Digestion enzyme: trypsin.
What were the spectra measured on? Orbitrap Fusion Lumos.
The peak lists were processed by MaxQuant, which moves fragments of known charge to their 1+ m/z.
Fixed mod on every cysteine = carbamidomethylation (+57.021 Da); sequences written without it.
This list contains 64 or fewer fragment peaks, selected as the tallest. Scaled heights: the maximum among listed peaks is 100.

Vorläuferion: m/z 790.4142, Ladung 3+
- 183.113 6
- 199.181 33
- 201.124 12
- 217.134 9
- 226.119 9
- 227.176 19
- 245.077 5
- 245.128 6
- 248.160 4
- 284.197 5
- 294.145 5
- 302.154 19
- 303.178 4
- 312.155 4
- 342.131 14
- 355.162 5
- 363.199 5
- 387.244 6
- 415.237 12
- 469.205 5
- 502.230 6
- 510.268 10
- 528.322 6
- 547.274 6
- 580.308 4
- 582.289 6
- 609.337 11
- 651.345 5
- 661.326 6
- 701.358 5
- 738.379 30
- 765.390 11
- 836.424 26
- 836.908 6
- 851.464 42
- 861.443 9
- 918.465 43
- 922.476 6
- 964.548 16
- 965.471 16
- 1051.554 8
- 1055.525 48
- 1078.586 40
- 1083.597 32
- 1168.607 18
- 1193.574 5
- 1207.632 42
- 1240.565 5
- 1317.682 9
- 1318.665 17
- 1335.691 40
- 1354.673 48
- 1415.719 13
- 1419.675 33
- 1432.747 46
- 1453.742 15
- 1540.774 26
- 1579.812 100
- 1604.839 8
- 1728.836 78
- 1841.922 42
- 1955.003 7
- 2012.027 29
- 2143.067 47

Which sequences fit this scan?
IIMGLLGMSVGELHGSLTQEQR
Match probability: 99%

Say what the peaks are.
183.11 = internal-SL-H2O, 199.18 = a2, 201.12 = internal-SL, 227.18 = b2, 284.20 = internal-GLL, 302.15 = internal-IMG, 303.18 = y2, 387.24 = a4, 415.24 = b4, 528.32 = b5, 661.33 = y5, 861.44 = y7, 918.47 = y8, 1055.53 = y9, 1168.61 = y10, 1354.67 = y12, 1453.74 = y13, 1540.77 = y14, 1728.84 = y16, 1841.92 = y17, 1955.00 = y18, 2012.03 = y19, 2143.07 = y20